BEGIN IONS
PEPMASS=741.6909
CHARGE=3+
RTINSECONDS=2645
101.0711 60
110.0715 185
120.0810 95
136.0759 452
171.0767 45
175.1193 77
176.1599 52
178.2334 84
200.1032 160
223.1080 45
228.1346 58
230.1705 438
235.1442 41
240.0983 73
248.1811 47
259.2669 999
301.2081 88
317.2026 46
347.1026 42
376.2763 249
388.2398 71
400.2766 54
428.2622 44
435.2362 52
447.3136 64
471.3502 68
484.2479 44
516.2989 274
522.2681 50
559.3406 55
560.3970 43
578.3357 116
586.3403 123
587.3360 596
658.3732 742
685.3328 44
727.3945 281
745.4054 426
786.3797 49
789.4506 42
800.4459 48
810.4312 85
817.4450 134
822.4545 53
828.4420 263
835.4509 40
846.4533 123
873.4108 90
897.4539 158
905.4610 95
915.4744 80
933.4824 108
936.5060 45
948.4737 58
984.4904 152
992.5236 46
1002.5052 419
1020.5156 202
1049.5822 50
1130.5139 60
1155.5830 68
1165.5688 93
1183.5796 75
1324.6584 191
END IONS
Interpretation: K[TMT6plex]LC[Carbamidomethyl]GEFEEQSTYSPYR (weak) or K[TMT6plex]IC[Carbamidomethyl]GEFEEQSTYSPYR (weak)
Leucine and isoleucine cannot be told apart here.
Identified fragments for the leading candidate: 101.0711 -> imm Q, 120.0810 -> imm F, 136.0759 -> imm Y, 175.1193 -> y1, 230.1705 -> intact tag, 435.2362 -> y3, 471.3502 -> b2, 522.2681 -> y4, 685.3328 -> y5, 786.3797 -> y6, 789.4506 -> a5, 817.4450 -> b5, 873.4108 -> y7, 1130.5139 -> y9

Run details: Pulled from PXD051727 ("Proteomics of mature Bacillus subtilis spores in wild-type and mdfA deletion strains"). Source species: Bacillus subtilis PY79. Recorded for this sample: strain: PY79; material: mature spores; extract: high pH reversed-phase peptide fraction; fraction: 2. Digestion enzyme: trypsin. MS used: Orbitrap Fusion.